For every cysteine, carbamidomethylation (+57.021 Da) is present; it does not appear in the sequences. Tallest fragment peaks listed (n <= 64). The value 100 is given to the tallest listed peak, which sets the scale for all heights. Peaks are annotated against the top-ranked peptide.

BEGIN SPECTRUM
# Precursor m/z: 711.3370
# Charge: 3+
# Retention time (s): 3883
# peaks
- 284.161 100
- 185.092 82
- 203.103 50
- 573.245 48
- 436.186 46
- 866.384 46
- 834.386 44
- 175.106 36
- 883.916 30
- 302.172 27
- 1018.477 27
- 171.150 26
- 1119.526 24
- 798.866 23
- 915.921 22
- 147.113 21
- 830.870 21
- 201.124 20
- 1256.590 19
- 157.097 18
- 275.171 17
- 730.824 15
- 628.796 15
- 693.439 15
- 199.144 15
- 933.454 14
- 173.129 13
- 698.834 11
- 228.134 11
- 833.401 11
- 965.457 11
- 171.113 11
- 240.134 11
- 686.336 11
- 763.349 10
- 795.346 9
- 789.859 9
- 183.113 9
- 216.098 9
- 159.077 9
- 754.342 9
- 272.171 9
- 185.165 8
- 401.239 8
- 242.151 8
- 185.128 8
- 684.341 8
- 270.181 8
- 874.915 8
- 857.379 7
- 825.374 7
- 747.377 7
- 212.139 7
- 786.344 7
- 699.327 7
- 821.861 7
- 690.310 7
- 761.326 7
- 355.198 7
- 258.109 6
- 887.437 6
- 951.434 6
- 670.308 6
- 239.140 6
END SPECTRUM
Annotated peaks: none made
Candidate peptides: unknown
Precursor neutral mass: 2130.989 Da

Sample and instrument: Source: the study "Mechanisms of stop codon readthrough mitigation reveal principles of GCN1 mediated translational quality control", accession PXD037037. Organisms in this study: Caenorhabditis elegans and Homo sapiens. Protease for the digest: trypsin. Instrument used: Q Exactive HF. Fragmentation used: HCD.